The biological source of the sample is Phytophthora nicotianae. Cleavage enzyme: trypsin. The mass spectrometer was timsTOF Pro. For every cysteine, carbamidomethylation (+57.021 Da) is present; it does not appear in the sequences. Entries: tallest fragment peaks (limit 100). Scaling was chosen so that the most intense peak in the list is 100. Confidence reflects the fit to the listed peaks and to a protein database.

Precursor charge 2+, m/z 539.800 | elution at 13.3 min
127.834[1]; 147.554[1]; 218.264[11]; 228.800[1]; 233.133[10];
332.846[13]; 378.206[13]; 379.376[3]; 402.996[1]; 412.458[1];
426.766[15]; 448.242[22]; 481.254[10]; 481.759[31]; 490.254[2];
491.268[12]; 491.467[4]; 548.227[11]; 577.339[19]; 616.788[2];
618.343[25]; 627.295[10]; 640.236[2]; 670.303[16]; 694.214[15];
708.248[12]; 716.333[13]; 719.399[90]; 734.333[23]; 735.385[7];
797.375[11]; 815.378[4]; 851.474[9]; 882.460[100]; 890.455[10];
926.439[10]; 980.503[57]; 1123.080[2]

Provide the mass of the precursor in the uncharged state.
The m/z less the proton mass (1.00728), all multiplied by 2, is 1077.585 Da.

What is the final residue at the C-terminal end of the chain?
Residue: lysine (K).

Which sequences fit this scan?
1. VPYTSEGVVK - high

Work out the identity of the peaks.
882.46  y8
719.40  y7
618.34  y6
734.33  b7
716.33  b7-H2O
481.25  y9-H2O^2
815.38  b8-H2O
490.25  y9^2